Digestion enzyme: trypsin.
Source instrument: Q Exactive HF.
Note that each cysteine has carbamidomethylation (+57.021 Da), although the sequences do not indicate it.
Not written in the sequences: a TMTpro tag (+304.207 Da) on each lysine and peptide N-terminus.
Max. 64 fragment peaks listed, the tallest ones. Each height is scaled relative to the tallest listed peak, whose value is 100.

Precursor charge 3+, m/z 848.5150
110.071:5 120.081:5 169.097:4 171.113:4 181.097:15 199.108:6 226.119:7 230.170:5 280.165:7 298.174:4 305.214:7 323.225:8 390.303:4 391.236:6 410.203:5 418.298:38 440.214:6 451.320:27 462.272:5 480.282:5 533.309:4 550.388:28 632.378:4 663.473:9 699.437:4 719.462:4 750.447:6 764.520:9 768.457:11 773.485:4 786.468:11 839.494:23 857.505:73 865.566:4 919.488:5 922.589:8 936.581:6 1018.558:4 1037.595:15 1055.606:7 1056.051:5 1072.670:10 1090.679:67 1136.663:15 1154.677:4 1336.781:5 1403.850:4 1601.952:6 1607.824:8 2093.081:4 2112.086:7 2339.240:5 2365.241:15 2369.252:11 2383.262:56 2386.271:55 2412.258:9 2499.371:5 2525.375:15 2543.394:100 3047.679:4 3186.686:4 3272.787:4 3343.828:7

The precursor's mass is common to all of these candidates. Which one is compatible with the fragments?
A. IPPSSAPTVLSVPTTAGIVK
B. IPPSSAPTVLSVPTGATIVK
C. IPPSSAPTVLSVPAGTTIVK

Answer: C, IPPSSAPTVLSVPAGTTIVK. For the b and y ions, the match counts are 10 for A, 11 for B and 13 for C.

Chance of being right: 0.99
Peak assignments: 451.320: y1 +K | 550.388: y2 +V | 663.473: y3 +I | 764.520: y4 +T | 865.566: y5 +T | 922.589: y6 +G | 1090.679: y8 +PA | 418.298: b1 +I | 699.437: b4 +PPS | 786.468: b5 +S | 857.505: b6 +A | 1055.606: b8 +PT | 1154.677: b9 +V | 1072.670: y8-H2O | 768.457: b5-H2O | 839.494: b6-H2O | 1037.595: b8-H2O | 1136.663: b9-H2O | 1336.781: b11-H2O | 390.303: a1 | 169.097: int AP | 171.113: int PT-CO | 181.097: int PT-H2O | 199.108: int PT | 226.119: int PAG | 280.165: int PTV-H2O | 298.174: int PTV | 440.214: int PPSSA | 305.214: tag ion